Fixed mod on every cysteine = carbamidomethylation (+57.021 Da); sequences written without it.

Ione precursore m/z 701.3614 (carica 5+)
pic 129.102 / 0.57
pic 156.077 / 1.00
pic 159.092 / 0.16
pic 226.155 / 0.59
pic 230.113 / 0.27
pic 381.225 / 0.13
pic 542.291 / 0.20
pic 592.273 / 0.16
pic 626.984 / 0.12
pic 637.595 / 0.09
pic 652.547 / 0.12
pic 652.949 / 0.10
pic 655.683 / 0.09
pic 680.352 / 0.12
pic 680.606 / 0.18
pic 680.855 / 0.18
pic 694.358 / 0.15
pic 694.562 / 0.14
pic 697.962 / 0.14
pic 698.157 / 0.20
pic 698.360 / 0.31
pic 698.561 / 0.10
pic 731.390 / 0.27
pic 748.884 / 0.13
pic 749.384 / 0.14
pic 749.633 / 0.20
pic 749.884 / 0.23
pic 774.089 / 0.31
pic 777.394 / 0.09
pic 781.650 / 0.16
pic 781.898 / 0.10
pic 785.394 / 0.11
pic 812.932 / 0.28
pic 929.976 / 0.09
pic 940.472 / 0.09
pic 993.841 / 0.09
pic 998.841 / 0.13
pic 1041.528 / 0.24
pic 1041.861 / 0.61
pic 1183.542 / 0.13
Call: DEWRPAERVTQKKPKDNLKPEGDFEQPKH
Posterior probability: 0.90
Modified residues: none
Mass error: -1.3 ppm
Intensity explained: 72%
Protein's organism: Trichoplusia ni
Measured neutral mass: 3501.771 Da
Residues whose order the peaks leave open: D1-E2, W3-K12, P14-D16, N17-L18, P20-D23, F24-E25, P27-K28
Matched peaks: {"y1": 156.077, "immonium W": 159.092, "int(KP)": 226.155, "int(TQ)": 230.113, "y3": 381.225, "b13+++": 542.291, "y10++": 592.273, "y16+++": 626.984, "y27^5": 652.547, "b16+++": 655.683, "prec-NH3^5": 697.962, "prec-NH3^5 isotope": 698.157, "prec-NH3^5 2nd isotope": 698.360, "prec-NH3^5 3rd isotope": 698.561, "b18+++": 731.390, "b12++": 748.884, "b12++ isotope": 749.384, "b12++ 2nd isotope": 749.884, "b19+++": 774.089, "y6": 785.394, "b13++": 812.932, "b25+++": 998.841, "b26+++": 1041.528, "b26+++ isotope": 1041.861, "y10": 1183.542}

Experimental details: The sample was taken from Trichoplusia ni. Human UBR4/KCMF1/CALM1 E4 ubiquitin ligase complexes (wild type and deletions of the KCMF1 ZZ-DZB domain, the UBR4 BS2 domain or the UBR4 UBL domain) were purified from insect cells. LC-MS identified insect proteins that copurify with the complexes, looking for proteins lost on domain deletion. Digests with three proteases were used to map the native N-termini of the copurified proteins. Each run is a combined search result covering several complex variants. Recorded for this sample: strain: High Five cells; material: purified recombinant human UBR4/KCMF1/CALM1 complex with copurified insect proteins; extract: HisTrap affinity and size-exclusion purification. The protease here was Asp-N. Acquired on Orbitrap Exploris 480 with HCD.